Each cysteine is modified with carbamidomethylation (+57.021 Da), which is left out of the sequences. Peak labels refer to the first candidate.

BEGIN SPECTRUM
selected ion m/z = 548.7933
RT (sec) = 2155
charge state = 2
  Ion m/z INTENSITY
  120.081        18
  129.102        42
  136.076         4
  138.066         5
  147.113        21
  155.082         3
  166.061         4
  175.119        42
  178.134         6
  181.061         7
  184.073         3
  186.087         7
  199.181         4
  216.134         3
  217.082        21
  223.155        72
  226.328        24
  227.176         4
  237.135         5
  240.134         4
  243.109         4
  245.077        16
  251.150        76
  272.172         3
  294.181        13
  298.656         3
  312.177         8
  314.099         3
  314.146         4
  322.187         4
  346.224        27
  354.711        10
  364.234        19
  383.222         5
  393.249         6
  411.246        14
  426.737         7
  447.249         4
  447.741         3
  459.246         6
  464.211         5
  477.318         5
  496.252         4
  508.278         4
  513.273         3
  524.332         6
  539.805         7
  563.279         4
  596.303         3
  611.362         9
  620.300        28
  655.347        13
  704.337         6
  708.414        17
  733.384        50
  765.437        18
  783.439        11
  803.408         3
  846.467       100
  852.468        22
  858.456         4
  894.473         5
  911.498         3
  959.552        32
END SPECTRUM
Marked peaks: y(1)+ +K = 147.113, y(2)+ +F = 294.181, y(3)+ +V = 393.249, y(4)+ +D = 508.278, y(5)+ +F = 655.347, y(6)+ +K = 783.439, y(7)+ +Q = 911.498, y(8)++ +N = 513.273, b(2)+ +AN = 186.087, b(3)+ +Q = 314.146, b(6)+ +KFD = 704.337, b(7)+ +V = 803.408, y(1)-H2O+ = 129.102, y(6)-H2O+ = 765.437, y(6)-H2O++ = 383.222, y(7)-NH3+ = 894.473, y(7)-H2O++ = 447.249, y(7)-NH3++ = 447.741, imm F = 120.081
Assignment: ANQKFDVFK
Chance of being right: 99%
Mods: none
Elemental formula: C51H77N13O14
Intensity explained: 21%
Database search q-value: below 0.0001
Precursor neutral mass: 1095.572 Da
Likely also present: HLIIGVSSDR, charge 2, m/z 548.81; its peaks: y(1)+ = 175.119, b(2)+ = 251.150, b(3)+ = 364.234, y(4)+ = 464.211, b(4)+ = 477.318, y(5)+ = 563.279, y(6)+ = 620.300, y(7)+ = 733.384, y(8)+ = 846.467, y(9)+ = 959.552

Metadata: The sample was prepared from Rattus norvegicus. Experimental condition: strain: Brown Norway; material: visual cortex; treatment: orchiectomy. The peptides result from digestion with trypsin. Analysis was carried out on Orbitrap Exploris 480.